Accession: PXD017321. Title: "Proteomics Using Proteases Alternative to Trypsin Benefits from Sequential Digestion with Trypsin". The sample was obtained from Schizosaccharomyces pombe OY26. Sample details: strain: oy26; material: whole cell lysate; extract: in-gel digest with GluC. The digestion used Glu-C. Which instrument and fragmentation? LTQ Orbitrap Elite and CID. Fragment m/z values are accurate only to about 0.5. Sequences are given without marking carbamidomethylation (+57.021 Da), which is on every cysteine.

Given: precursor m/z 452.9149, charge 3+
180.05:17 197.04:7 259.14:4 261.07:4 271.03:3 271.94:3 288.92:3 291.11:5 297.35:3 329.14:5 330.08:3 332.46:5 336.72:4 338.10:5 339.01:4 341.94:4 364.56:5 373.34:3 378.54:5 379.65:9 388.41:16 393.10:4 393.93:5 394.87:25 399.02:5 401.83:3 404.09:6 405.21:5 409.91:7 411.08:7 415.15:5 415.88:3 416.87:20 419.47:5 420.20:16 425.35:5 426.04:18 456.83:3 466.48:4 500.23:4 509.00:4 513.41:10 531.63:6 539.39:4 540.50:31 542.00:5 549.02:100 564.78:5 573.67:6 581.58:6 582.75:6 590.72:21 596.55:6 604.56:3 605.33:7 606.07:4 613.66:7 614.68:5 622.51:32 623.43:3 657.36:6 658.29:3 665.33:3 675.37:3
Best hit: LM[+15.9949]ALKKNHKEE [0.99]
Mods: oxidation on M2
Elemental formula: C58H101N17O18S
Calculated mass: 1355.7231 Da
Precursor mass error: -0.2 ppm
Backbone bonds with an ion: 3 of 10
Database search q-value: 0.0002
Protein: Keratin, type I cytoskeletal 9 (KRT9, P35527)
Explained peaks:
261.07	b2
513.41	y8²⁺
549.02	y9²⁺
622.51	y10²⁺